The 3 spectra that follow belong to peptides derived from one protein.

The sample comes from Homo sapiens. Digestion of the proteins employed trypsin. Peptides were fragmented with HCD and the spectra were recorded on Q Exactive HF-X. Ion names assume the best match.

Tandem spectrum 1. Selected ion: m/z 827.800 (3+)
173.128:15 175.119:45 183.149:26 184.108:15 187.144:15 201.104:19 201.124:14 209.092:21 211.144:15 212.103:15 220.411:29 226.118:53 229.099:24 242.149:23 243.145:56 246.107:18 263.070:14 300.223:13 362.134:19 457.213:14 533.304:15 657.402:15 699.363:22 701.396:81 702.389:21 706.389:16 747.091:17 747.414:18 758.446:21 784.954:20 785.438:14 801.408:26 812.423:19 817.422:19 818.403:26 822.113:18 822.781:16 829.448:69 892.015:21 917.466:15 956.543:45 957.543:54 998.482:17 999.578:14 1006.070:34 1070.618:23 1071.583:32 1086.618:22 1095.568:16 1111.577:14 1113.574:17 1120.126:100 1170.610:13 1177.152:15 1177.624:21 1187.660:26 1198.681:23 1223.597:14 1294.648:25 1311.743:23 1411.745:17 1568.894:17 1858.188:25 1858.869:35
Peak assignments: int. TV-CO (173.128); y1+ (175.119); int. PL-CO (183.149); int. NP-CO (184.108); int. PM-CO (201.104); int. TV (201.124); int. PL (211.144); int. NP (212.103); b2-NH3+ (226.118); int. PM (229.099); int. LQ (242.149); b2+ (243.145); b6+ (699.363); y6+ (701.396); b13++ (706.389); y14++ (784.954); y7-NH3+ (812.423); precursor-NH3+++ (822.113); y7+ (829.448); y16++ (892.015); y17++ (956.543); y8+ (957.543); y18++ (1006.070); y9+ (1070.618); y19++ (1071.583); y20++ (1120.126); b11+ (1170.610); y21++ (1177.152); y10+ (1198.681); y11+ (1311.743); b13+ (1411.745); y14+ (1568.894)
ID: KNPMVETLGTVLQLKQPLNTTR
Confidence in the match: 0.99

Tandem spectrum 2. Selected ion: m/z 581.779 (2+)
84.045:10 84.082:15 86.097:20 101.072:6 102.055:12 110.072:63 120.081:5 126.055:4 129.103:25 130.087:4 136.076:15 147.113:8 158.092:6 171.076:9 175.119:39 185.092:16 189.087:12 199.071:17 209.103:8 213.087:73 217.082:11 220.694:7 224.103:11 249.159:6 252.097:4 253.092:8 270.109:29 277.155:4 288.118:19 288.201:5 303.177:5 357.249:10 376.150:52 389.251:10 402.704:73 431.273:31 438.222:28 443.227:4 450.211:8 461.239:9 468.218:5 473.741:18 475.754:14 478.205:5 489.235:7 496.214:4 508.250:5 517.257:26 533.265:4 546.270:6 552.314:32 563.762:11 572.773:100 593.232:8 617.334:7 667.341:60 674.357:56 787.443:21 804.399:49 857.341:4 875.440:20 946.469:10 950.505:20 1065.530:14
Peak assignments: imm. E-H2O (84.045); imm. L/I (86.097); a1+ (102.055); imm. H (110.072); imm. Y (136.076); y1-NH3+ (158.092); y1+ (175.119); a2+ (189.087); b2-H2O+ (199.071); int. AH (209.103); b2+ (217.082); int. HD (253.092); b3-H2O+ (270.109); b3+ (288.118); y2+ (288.201); y3+ (389.251); y6++ (402.704); y7++ (438.222); a5+ (468.218); y8++ (473.741); b5-H2O+ (478.205); b5+ (496.214); y9-H2O++ (508.250); y9++ (517.257); y4+ (552.314); precursor-H2O++ (572.773); b6-H2O+ (593.232); y5+ (667.341); y6+ (804.399); b8-H2O+ (857.341); y7+ (875.440); y8+ (946.469)
ID: ESAAHDYTLR
Confidence in the match: 0.99

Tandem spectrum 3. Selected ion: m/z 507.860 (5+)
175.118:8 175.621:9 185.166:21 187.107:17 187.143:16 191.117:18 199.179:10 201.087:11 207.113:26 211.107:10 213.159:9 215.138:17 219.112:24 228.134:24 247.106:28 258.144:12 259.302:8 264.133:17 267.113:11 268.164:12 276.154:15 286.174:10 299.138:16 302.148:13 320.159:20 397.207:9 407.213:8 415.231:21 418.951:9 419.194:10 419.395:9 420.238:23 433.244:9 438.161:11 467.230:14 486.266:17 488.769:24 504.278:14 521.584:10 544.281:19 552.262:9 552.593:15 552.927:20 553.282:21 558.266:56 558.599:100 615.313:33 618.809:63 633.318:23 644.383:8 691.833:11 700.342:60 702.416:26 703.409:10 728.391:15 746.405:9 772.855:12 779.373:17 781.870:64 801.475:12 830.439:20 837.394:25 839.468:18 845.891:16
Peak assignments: int. LV-CO (185.166); int. TL-CO (187.143); a2+ (191.117); int. AE (201.087); int. LV (213.159); int. TL (215.138); b2+ (219.112); int. VQ (228.134); y2-H2O+ (258.144); int. ATL-H2O (268.164); y2+ (276.154); int. ATL (286.174); b3-H2O+ (302.148); b3+ (320.159); b4-H2O+ (415.231); y7++ (420.238); b4+ (433.244); y11+++ (467.230); b5-H2O+ (486.266); y8++ (488.769); b5+ (504.278); y12+++ (521.584); y9-H2O++ (544.281); y9++ (553.282); b6-H2O+ (615.313); y10++ (618.809); b6+ (633.318); y11-NH3++ (691.833); y11++ (700.342); y6+ (702.416); b7-H2O+ (728.391); b7+ (746.405); y12-H2O++ (772.855); y12++ (781.870); y13-NH3++ (837.394); y7+ (839.468); y13++ (845.891)
ID: FATLAELVQYYMEHHGQLKEK
Confidence in the match: 0.99

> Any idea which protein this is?
Tyrosine-protein phosphatase non-receptor type 11 (PTPN11, Q06124).

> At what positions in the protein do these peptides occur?
FATLAELVQYYMEHHGQLKEK (71-91), KNPMVETLGTVLQLKQPLNTTR (199-220), ESAAHDYTLR (390-399).

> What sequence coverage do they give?
Coverage 9% (53/593 residues).